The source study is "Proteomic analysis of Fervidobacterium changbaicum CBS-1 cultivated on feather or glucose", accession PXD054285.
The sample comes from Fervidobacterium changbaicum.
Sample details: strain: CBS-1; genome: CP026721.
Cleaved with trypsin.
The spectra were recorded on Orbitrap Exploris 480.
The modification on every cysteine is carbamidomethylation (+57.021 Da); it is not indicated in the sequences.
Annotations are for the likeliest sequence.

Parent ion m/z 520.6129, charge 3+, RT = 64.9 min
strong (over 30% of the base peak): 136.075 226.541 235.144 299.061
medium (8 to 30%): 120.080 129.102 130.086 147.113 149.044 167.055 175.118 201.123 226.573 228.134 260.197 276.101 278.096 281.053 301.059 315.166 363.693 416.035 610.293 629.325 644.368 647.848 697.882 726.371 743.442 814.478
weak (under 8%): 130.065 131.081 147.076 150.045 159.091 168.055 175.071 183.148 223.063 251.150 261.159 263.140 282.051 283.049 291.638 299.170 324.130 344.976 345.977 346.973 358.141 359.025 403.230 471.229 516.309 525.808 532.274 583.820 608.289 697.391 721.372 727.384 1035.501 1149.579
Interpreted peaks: 175.118 y(1); 251.150 b(2); 315.166 y(5)^2; 363.693 y(6)^2; 403.230 y(3); 532.274 y(4); 608.289 b(5); 629.325 y(5); 721.372 b(6); 726.371 y(6)
Candidate: LHPMELLPPEEVR
Match probability: 0.90
Could also be: none
Mods: none
Precursor error: -0.6 ppm
Explained intensity: 13%
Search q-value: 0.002
Protein: DNA mismatch repair protein MutL (CBS1_07410, A0ABX5QT01)
Location: 404-416
Residues the ladder does not order: L1-H2, P3-E5, E11-V12